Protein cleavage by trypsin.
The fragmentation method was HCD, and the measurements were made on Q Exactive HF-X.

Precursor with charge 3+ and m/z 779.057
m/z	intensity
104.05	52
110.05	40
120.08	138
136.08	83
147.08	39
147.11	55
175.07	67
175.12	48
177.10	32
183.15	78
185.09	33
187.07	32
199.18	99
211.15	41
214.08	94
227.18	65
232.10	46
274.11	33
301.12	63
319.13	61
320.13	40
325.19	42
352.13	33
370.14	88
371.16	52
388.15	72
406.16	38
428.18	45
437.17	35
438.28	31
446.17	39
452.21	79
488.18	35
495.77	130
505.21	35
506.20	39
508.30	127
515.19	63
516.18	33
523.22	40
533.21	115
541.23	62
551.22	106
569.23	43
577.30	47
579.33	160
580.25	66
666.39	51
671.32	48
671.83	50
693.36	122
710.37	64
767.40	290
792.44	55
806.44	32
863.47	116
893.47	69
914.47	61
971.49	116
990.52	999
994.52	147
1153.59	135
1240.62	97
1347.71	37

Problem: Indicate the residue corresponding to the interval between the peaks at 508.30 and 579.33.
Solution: The residue mass of alanine (A) is 71.04, which matches the gap of 71.03.

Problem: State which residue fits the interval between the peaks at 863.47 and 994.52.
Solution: The residue mass of methionine (M) is 131.04, which matches the gap of 131.05.

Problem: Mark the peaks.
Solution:
104.05,imm M
120.08,imm F
136.08,imm Y
175.12,y1+
199.18,a2+
227.18,b2+
274.11,int(SGE)
371.16,int(PSGE)
428.18,int(PSGEG)
508.30,y4+
579.33,y5+
671.32,y13++
671.83,y13++ 13C
710.37,y6+
767.40,y7+
792.44,b7+
863.47,b8+
914.47,y8+
971.49,y9+
994.52,b9+

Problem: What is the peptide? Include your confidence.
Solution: ILEEAHVAMPSGEGFGMAGYLR 0.99

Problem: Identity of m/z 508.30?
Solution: At m/z 508.30: y4+, corresponding to the last 4 residues (GYLR), charge 1+.

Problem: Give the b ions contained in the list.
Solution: b2, b7, b8 and b9.

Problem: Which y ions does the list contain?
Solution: y1, y4, y5, y6, y7, y8, y9 and y13.